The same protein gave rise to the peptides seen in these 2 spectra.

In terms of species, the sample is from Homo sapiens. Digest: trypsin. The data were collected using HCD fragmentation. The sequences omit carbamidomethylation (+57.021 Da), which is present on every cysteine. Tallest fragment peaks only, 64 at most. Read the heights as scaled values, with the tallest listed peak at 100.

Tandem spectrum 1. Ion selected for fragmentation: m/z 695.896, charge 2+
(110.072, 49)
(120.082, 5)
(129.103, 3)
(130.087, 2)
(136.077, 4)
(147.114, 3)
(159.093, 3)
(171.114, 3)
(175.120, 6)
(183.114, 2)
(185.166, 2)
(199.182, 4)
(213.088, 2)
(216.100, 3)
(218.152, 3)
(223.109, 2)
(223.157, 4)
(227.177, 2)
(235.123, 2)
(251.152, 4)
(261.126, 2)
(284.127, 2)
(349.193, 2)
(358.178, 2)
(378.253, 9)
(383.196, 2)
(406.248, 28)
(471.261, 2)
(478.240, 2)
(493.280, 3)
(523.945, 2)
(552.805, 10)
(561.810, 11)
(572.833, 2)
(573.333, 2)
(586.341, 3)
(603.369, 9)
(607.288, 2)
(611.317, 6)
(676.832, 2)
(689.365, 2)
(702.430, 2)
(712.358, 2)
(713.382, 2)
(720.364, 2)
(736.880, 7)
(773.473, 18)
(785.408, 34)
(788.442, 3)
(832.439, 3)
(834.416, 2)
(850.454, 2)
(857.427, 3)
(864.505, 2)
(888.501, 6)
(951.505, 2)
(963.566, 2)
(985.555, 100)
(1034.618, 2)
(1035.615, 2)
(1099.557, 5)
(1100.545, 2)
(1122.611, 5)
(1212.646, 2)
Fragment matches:
- y1 +R, 175.120
- y5, 603.369
- y6 +V, 702.430
- y7 +A, 773.473
- y8 +D, 888.501
- y9 +P, 985.555
- y9^2+, 493.280
- y10 +H, 1122.611
- y10^2+, 561.810
- b3 +(ac)-LLH, 406.248
- b6 +PDA, 689.365
- b7 +V, 788.442
- y5-17, 586.341
- y10-18^2+, 552.805
- a3, 378.253
- int(PD), 213.088
- int(LH-28), 223.157
- int(HP), 235.123
- int(LH), 251.152
- int(PDA), 284.127
- int(PDAV), 383.196
- Imm-H, 110.072
- Imm-F, 120.082
Top hit: (ac)-LLHPDAVPALFR
Estimated probability: 0.99
Competing matches: nothing close
Probable second peptide in the scan: LGMTNPPYILEHLEEMAK/3 at m/z 696.02, with y1 147.114, b2 171.114, y2 218.152, y3 349.193, y4 478.240, y6 720.364, y7 857.427, y9 1099.557, y10 1212.646

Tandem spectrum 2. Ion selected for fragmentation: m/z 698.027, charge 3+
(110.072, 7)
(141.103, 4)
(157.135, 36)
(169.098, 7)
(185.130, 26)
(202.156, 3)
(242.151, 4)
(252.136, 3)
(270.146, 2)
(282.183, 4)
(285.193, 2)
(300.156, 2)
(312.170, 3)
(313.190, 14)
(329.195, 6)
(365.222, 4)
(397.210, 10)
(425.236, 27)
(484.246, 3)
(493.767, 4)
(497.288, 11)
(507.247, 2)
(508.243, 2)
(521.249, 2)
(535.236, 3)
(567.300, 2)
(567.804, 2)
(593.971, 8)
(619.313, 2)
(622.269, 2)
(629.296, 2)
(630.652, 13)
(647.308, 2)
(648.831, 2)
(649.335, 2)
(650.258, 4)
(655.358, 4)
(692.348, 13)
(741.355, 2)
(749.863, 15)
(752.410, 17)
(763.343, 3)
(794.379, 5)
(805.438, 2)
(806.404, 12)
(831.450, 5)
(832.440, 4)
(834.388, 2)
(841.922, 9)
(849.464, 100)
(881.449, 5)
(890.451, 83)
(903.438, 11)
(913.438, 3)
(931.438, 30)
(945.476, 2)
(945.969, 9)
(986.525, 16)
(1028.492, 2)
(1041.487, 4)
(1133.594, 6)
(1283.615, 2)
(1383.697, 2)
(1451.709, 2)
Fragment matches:
- y3 +PGR, 329.195
- y5 +PA, 497.288
- y7 +GT, 655.358
- y8 +P, 752.410
- y9 +P, 849.464
- y9^2+, 425.236
- y10 +H, 986.525
- y10^2+, 493.767
- y11 +F, 1133.594
- y11^2+, 567.300
- y12^2+ +Y, 648.831
- y13 +S, 1383.697
- y13^2+, 692.348
- y14^2+ +D, 749.863
- y15^2+ +L, 806.404
- y16^2+ +A, 841.922
- y17^2+ +P, 890.451
- y17^3+, 593.971
- b2 +AL, 185.130
- b3 +Q, 313.190
- y3-17, 312.170
- y9-18, 831.450
- y9-17, 832.440
- y14-17^2+, 741.355
- y17-18^2+, 881.449
- y18-18^2+, 945.476
- y18-17^2+, 945.969
- a2, 157.135
- a3, 285.193
- int(PA-28), 141.103
- int(PA), 169.098
- int(LQ), 242.151
- int(PPG), 252.136
- int(TPA), 270.146
- int(PAL), 282.183
- int(ALD), 300.156
- int(PALD), 397.210
- int(PALDS), 484.246
- int(SYFH), 535.236
- int(PALDSY), 647.308
- Imm-H, 110.072
- y11^2+ isotope, 567.804
- y12^2+ isotope, 649.335
Top hit: ALQPALDSYFHPPGTPAPGR
Estimated probability: 0.99
Competing matches: nothing close

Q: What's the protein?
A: Interleukin-17 receptor C (IL17RC, Q8NAC3).

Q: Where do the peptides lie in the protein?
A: LLHPDAVPALFR (708-719), ALQPALDSYFHPPGTPAPGR (758-777).

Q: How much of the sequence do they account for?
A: The peptides cover 32 of the 791 residues, i.e. 4%.